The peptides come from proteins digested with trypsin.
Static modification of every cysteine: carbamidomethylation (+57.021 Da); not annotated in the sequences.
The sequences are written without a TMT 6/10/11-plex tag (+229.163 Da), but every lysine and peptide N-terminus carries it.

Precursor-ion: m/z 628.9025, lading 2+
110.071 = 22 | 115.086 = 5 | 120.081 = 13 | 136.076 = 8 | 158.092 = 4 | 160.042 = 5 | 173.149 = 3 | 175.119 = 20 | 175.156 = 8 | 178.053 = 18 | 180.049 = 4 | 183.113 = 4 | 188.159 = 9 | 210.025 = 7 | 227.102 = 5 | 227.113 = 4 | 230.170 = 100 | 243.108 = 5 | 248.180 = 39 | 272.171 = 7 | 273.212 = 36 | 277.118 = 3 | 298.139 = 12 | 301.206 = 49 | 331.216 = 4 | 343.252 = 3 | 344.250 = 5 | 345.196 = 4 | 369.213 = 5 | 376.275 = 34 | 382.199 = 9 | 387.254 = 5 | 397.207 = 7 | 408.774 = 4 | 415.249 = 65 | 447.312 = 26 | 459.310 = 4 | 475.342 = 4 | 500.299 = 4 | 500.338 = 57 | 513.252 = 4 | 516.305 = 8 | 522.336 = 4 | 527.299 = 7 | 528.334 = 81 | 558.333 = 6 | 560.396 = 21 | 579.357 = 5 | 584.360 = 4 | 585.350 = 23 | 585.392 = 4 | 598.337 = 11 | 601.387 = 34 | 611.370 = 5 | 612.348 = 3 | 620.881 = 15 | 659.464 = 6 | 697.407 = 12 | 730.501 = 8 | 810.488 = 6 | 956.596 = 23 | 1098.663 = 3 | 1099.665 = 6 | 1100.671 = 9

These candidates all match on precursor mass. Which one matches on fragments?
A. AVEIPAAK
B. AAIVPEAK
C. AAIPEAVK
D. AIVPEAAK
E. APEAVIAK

E (APEAVIAK). Count of matched b and y ions: 5 for A, 5 for B, 4 for C, 5 for D and 11 for E.

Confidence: 99%
Annotation:
ion	m/z
whole tag	230.170
a1+	273.212
internal PEA	298.139
b1+	301.206
y1+	376.275
internal PEAV	397.207
y2+	447.312
b3+	527.299
y3+	560.396
b4+	598.337
y4+	659.464
b5+	697.407
y5+	730.501
b6+	810.488
y7+	956.596